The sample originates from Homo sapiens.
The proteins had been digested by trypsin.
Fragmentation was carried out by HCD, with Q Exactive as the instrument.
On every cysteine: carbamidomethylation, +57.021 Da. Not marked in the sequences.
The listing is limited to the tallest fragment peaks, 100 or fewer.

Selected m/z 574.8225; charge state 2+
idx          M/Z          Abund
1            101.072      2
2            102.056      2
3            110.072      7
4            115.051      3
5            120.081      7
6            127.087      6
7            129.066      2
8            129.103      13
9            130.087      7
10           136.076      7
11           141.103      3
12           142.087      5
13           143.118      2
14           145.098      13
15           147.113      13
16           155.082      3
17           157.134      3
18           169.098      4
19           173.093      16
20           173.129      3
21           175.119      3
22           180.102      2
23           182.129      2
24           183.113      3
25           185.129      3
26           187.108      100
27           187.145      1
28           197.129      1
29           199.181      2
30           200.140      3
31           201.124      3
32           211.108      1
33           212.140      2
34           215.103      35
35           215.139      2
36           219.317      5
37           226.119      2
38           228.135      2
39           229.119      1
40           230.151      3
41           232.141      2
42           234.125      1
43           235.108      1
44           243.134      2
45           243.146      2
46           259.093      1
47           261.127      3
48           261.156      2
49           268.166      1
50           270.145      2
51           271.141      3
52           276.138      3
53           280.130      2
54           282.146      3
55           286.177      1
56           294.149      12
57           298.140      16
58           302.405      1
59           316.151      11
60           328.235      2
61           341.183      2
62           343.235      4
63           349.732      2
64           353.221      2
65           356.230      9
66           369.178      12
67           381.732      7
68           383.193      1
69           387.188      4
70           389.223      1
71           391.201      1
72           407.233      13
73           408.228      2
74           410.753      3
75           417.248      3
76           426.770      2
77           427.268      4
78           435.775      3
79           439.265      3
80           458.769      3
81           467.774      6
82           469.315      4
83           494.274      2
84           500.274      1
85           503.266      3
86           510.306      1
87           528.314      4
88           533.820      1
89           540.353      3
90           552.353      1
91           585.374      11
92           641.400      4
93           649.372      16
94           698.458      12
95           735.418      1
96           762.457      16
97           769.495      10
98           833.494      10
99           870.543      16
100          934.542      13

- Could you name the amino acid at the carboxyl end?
  Lysine (K).

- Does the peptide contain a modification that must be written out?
  Yes, as follows: a diglycine remnant of ubiquitin on K6 and oxidation on M8.

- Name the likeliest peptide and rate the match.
  DVTALK(gg)IM(ox)K - confident, 99%

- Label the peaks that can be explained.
  147.113 y1; 294.149 y2; 407.233 y3; 649.372 y4; 762.457 y5; 381.732 y5++; 833.494 y6; 417.248 y6++; 934.542 y7; 467.774 y7++; 215.103 b2; 316.151 b3; 387.188 b4; 500.274 b5; 129.103 y1-H2O; 130.087 y1-NH3; 230.151 y2-CH4SO; 276.138 y2-H2O; 343.235 y3-CH4SO; 389.223 y3-H2O; 585.374 y4-CH4SO; 698.458 y5-CH4SO; 349.732 y5-CH4SO++; 769.495 y6-CH4SO; 870.543 y7-CH4SO; 435.775 y7-CH4SO++; 458.769 y7-H2O++; 298.140 b3-H2O; 369.178 b4-H2O; 187.108 a2; 145.098 internal TA-CO; 155.082 internal TA-H2O; 157.134 internal AL-CO; 173.093 internal TA; 173.129 internal VT-CO; 183.113 internal VT-H2O; 185.129 internal AL; 201.124 internal VT; 261.127 internal IM(ox); 268.166 internal TAL-H2O; 286.177 internal TAL; 328.235 internal LK(gg)-CO; 356.230 internal LK(gg); 427.268 internal ALK(gg); 469.315 internal LK(gg)I; 503.266 internal K(gg)IM(ox); 528.314 internal TALK(gg); 540.353 internal ALK(gg)I

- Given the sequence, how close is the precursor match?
  Calc. m/z 574.8208, error +2.9 ppm.

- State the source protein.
  Max-like protein X (MLX, Q9UH92), residues 204 to 212.